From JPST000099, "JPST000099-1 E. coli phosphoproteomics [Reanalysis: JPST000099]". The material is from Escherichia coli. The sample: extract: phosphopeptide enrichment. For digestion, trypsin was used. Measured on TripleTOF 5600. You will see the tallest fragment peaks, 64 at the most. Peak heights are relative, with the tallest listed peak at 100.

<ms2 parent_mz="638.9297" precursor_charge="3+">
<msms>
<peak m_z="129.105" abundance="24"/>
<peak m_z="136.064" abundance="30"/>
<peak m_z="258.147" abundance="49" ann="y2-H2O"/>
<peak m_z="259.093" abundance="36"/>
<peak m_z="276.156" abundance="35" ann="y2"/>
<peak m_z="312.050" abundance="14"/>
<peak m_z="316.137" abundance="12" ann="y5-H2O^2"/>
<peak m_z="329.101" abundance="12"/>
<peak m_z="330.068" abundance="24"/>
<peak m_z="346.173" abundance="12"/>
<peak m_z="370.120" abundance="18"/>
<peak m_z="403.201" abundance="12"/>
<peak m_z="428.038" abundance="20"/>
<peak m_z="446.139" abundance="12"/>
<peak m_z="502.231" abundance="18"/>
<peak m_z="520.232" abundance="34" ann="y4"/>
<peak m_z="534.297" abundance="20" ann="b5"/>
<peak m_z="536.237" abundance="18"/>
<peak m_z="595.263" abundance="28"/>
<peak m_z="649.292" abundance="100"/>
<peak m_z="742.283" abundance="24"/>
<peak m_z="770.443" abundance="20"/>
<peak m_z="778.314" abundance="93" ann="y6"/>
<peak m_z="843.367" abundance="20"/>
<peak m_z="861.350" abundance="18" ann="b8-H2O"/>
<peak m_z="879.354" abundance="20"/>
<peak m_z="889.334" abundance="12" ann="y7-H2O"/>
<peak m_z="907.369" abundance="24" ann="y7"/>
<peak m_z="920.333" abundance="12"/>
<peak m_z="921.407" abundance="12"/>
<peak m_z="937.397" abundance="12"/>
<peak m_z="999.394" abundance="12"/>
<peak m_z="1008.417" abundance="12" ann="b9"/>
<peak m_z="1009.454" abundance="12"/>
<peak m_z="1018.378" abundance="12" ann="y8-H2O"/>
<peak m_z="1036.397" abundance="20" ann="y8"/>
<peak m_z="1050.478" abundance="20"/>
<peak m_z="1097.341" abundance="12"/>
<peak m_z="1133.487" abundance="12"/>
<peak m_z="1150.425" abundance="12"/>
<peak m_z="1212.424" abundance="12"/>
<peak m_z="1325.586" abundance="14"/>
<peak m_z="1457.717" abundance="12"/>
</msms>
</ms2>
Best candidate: LGLSYDDDEEEEEDEK, strong, 90%
Chemical formula: C78H115N17O39
Precursor mass error: +7.0 ppm
Cleavages seen: 6 of 15
Source protein: Der GTPase-activating protein YihI (yihI, Q8X8G9)
Protein's organism: Escherichia coli
Measured neutral mass: 1913.767 Da
Order taken from the database: L1-Y5, E13-D14, E15-K16